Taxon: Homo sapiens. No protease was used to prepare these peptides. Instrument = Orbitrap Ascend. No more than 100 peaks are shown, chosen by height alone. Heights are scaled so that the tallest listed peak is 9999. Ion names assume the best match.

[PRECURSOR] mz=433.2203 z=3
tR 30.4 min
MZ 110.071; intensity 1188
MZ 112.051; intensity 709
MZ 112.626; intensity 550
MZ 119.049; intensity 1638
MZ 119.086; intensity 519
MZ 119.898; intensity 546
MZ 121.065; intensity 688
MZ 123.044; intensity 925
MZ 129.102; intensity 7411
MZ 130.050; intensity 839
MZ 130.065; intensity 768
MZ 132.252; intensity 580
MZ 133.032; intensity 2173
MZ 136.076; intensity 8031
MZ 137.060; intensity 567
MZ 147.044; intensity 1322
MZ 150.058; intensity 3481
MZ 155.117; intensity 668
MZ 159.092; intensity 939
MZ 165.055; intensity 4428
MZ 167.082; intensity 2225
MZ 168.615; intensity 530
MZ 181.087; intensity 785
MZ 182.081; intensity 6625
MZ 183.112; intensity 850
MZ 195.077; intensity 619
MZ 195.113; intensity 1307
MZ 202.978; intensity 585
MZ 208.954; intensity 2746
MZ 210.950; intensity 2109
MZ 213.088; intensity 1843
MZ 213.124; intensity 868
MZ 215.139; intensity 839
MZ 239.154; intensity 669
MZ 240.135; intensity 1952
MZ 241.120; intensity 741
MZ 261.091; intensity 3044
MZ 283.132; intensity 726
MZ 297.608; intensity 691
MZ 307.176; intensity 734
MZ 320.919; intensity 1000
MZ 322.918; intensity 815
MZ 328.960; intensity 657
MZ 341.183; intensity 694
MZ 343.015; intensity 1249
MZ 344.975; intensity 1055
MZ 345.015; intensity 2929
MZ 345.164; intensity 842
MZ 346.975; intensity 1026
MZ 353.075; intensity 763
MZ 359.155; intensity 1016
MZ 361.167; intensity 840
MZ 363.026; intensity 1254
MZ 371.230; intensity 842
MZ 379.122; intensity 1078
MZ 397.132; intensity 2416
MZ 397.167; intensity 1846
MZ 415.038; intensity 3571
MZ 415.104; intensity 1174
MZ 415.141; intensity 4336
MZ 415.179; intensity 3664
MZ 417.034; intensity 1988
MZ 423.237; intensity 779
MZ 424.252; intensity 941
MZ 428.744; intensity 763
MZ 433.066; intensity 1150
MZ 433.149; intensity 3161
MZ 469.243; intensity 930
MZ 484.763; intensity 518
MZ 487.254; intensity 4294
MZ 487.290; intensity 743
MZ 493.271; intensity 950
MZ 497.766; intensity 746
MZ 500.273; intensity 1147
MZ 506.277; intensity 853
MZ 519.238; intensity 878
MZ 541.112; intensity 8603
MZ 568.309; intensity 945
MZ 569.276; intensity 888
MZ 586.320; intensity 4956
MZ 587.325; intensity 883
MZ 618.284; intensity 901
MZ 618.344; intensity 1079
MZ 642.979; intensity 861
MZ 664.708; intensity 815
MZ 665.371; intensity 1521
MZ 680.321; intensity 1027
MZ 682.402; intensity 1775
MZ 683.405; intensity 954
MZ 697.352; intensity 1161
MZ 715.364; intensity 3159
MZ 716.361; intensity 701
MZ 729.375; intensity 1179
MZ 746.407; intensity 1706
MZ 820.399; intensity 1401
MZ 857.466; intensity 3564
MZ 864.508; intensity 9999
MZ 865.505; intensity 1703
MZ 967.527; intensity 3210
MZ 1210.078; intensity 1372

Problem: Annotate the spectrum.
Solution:
182.081  y1
569.276  y4
371.230  b3
500.273  b4
729.375  b6
857.466  b7
493.271  b8²⁺
240.135  b2-H2O
241.120  b2-NH3
121.065  b2-NH3²⁺
967.527  b8-H2O
136.076  immonium Y

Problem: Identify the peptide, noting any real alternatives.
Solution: KEIETQKQMY (99%)